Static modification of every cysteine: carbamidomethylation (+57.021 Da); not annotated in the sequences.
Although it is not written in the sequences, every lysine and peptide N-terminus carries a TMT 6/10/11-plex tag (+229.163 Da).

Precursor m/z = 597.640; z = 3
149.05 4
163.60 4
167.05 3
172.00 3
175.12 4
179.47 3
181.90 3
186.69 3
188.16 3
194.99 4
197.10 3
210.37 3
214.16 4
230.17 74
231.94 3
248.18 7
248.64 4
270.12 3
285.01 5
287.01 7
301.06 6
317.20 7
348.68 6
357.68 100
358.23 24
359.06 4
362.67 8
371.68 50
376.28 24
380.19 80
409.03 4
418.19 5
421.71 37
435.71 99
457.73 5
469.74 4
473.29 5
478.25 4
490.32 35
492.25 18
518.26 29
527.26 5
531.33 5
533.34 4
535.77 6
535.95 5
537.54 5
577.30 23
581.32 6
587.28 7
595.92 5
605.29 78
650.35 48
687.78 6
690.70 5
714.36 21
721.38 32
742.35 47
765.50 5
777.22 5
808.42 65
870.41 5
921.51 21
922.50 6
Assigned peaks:
y1+ 376.28
y2+ 490.32
y3+ 650.35
y4+ 721.38
y5+ 808.42
y6+ 921.51
b1+ 358.23
b2+ 518.26
b3+ 605.29
b4+ 742.35
b4++ 371.68
b5+ 870.41
b5++ 435.71
b6++ 492.25
b7++ 535.77
y2-NH3+ 473.29
b3-H2O+ 587.28
b4-H2O++ 362.67
b7-NH3++ 527.26
a3+ 577.30
a4+ 714.36
intact tag 230.17
Suggested sequence: QCSHQISACNK
Estimated probability: 99%
Monoisotopic mass: 1789.8969 Da
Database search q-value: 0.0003
Organism: Homo sapiens
Order not shown by the fragments: none

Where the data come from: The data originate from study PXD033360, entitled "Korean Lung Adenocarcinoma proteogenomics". organism=Homo sapiens. Sample conditions: material: lung tissue; clinical group: never-smoker lung adenocarcinoma without EGFR or ALK alteration; extract: tryptic peptides, high-pH reversed-phase fraction, global proteome; fraction: 14. The proteins underwent trypsin digestion. Acquisition: HCD on Q Exactive.